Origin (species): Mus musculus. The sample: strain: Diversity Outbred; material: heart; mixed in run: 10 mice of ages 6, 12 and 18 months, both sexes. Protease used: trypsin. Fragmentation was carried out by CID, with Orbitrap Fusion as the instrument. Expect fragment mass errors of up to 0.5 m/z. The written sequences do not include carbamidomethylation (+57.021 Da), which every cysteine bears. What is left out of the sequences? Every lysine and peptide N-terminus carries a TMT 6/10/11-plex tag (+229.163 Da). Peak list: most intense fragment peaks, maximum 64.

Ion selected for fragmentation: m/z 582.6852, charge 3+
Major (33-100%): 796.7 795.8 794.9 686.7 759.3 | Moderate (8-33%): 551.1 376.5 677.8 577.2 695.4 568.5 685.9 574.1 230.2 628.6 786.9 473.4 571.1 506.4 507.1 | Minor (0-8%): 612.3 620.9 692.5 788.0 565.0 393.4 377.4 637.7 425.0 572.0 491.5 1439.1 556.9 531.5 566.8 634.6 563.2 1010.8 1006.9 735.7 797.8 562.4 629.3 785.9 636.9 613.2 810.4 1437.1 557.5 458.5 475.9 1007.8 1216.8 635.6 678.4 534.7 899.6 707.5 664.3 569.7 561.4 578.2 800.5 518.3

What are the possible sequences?
YLQTYKDK - 99%

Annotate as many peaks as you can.
376.5 (y1 +K), 491.5 (y2 +D), 425.0 (y3^2+ +K), 556.9 (y5^2+ +TY), 620.9 (y6^2+ +Q), 677.8 (y7^2+ +L), 393.4 (b1 +Y), 628.6 (b6^2+), 685.9 (b7^2+ +D), 473.4 (y2-18), 506.4 (b2 or y4^2+), 377.4 (y1 iso1)

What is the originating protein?
Sarcalumenin (Srl, Q7TQ48), residues 349 to 356.

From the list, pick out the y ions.
y1, y2, y3, y5, y6 and y7.

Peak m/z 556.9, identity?
The peak at m/z 556.9 is y5^2+: the last 5 residues (TYKDK), charge 2+.

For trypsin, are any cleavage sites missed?
Missed cleavages: 1; C-terminal to K6.